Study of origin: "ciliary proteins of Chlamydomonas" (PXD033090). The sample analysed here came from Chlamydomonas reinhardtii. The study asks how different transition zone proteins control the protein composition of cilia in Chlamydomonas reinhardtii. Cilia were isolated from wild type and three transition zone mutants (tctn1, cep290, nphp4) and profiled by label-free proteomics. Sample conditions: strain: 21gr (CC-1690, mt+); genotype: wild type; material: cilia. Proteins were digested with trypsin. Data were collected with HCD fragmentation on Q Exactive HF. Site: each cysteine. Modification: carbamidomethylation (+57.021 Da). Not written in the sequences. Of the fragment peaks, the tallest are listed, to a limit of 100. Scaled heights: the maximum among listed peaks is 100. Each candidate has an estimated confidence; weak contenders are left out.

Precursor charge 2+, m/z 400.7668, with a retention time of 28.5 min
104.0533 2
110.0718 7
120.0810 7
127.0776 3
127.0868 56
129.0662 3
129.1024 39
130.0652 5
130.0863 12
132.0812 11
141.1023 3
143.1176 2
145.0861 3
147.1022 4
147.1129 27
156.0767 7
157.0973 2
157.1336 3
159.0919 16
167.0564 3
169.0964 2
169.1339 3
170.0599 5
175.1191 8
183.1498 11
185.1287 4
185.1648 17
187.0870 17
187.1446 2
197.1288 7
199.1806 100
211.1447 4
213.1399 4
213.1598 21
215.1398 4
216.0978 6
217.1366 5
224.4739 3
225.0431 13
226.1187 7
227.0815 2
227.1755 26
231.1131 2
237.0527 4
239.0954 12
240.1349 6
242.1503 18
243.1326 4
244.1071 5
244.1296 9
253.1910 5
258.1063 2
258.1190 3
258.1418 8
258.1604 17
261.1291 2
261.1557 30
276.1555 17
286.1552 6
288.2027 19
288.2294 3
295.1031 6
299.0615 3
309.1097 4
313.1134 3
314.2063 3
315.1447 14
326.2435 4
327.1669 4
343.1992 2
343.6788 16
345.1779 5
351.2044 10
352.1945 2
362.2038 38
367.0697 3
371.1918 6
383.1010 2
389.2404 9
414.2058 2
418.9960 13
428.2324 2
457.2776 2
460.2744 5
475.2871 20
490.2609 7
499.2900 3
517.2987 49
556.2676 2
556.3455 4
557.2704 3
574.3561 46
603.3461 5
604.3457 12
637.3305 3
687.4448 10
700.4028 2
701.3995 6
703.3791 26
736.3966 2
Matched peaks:
147.1129 y1+
261.1557 y2+
362.2038 y3+
475.2871 y4+
574.3561 y5+
687.4448 y6+
227.1755 b2+
326.2435 b3+
129.1024 y1-H2O+
130.0863 y1-NH3+
244.1296 y2-NH3+
345.1779 y3-NH3+
457.2776 y4-H2O+
556.3455 y5-H2O+
199.1806 a2+
314.2063 internal VLT
Plausible peptides:
1) IIVLTNK, 99%
Mods: none; Elemental formula: C37H69N9O10; Error: +2.9 ppm; Intensity explained: 37%; Bonds covered: 6 of 6; Precursor neutral mass: 799.519 Da
Another precursor seems to contribute: VWGALEK, charge 2, m/z 401.73; its peaks: y2+ 276.1555, b2+ 286.1552, y3+ 389.2404, y4+ 460.2744, y5+ 517.2987, y6+ 703.3791